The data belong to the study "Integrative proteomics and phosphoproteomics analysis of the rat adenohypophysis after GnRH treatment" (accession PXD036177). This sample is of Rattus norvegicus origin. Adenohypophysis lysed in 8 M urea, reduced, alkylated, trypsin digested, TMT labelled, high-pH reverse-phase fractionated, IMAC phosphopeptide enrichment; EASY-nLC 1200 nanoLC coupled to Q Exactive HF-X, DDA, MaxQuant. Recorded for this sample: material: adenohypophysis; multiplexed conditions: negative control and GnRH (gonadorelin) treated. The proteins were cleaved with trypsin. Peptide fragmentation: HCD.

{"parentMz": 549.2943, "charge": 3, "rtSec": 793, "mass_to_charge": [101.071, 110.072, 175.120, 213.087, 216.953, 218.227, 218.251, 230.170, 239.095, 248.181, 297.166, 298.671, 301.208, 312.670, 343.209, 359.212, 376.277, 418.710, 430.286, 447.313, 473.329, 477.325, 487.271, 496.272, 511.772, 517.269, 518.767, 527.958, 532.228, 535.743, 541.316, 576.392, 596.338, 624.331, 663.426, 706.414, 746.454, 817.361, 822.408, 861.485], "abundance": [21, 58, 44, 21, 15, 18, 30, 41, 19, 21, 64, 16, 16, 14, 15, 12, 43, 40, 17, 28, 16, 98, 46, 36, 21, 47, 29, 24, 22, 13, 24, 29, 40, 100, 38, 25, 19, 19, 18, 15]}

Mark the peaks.
101.071 -> imm. Q, 110.072 -> imm. H, 213.087 -> int PD, 230.170 -> tag ion, 312.670 -> b(3)^2, 359.212 -> b(1), 376.277 -> y(1), 418.710 -> b(5)^2, 477.325 -> y(2), 487.271 -> b(2), 511.772 -> y(7)^2, 527.958 -> precursor-CH4SO^3, 535.743 -> b(7)^2, 576.392 -> y(3), 596.338 -> a(3), 624.331 -> b(3), 663.426 -> y(4), 861.485 -> y(6)-CH4SO

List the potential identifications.
(tmt)-EQHPDM(ox)SVTK(tmt)
ID confidence: 99%